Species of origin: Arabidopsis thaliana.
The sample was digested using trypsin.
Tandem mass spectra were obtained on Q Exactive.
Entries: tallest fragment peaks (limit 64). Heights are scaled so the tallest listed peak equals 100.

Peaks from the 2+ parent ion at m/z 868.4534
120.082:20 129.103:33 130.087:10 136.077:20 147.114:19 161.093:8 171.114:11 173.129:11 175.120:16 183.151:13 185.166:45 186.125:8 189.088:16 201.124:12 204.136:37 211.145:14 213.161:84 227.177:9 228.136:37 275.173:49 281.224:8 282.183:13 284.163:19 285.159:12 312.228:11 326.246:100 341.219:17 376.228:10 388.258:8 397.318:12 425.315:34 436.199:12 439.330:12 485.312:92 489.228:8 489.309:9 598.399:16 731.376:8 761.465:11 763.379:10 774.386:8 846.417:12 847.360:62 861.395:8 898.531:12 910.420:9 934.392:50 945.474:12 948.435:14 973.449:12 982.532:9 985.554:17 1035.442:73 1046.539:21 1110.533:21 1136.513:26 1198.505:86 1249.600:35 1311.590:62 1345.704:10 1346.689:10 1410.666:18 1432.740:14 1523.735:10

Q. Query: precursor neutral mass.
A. Result 1734.892 Da; calc: (m/z − 1.00728) × 2.

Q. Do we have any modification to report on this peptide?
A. Yes, the peptide carries carbamidomethylation on C11 and carbamidomethylation on C14.

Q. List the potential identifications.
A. VILVLYTSPTC(cam)GPC(cam)R
Confidence: 99%

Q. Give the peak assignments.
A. {"b3": 326.246, "y10": 1198.505, "b2": 213.161, "y9": 1035.442, "y7": 847.360, "y11": 1311.590, "y8": 934.392, "a2": 185.166, "b4": 425.315, "imm Y": 136.077, "y12": 1410.666, "y1": 175.120, "internal TS": 189.088, "a4": 397.318, "internal ILVL": 439.330, "internal VLY": 376.228, "y13": 1523.735, "internal LVLY": 489.309, "internal IL": 227.177, "y4": 489.228, "internal TS-28": 161.093}